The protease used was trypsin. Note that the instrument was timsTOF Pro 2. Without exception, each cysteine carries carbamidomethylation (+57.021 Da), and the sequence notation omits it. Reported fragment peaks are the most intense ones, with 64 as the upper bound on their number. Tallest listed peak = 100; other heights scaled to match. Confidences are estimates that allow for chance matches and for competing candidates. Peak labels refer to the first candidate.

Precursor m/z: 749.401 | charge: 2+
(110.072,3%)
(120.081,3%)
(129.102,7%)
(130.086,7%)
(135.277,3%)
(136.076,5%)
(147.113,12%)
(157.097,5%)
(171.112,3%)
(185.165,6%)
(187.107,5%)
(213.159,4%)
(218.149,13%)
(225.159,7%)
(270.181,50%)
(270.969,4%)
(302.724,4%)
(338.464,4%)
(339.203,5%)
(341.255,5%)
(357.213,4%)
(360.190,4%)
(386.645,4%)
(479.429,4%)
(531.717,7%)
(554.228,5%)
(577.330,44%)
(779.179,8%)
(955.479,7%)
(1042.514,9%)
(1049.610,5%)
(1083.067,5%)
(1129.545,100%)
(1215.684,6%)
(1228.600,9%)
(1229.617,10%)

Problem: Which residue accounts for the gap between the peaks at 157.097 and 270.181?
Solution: A difference of 113.084 is observed; it matches leucine or isoleucine (L/I), residue mass 113.084.

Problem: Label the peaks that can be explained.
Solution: a2 at 129.10, y1-NH3 at 130.09, immonium Y at 136.08, y1 at 147.11, b2 at 157.10, int. GL at 171.11, int. LV-CO at 185.17, int. VS at 187.11, int. LV at 213.16, y2 at 218.15, b3 at 270.18, int. GLVS at 357.21, int. PYV at 360.19, y5 at 577.33, y8 at 955.48, y9 at 1042.51, y10 at 1129.55, y11 at 1228.60

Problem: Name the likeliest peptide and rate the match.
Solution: VGLVSSTNYPYVAK
Est. probability: 0.99

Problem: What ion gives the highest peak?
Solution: m/z 1129.545 is y10: the last 10 residues (SSTNYPYVAK), charge 1+.

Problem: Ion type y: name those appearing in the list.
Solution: y1, y2, y5, y8, y9, y10 and y11.

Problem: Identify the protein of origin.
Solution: Putative cathepsin L 3 (GSPATT00022199001, Q94715), residues 185 to 198.

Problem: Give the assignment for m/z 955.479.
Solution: m/z 955.479 corresponds to y8, i.e. the last 8 residues (TNYPYVAK), charge 1+.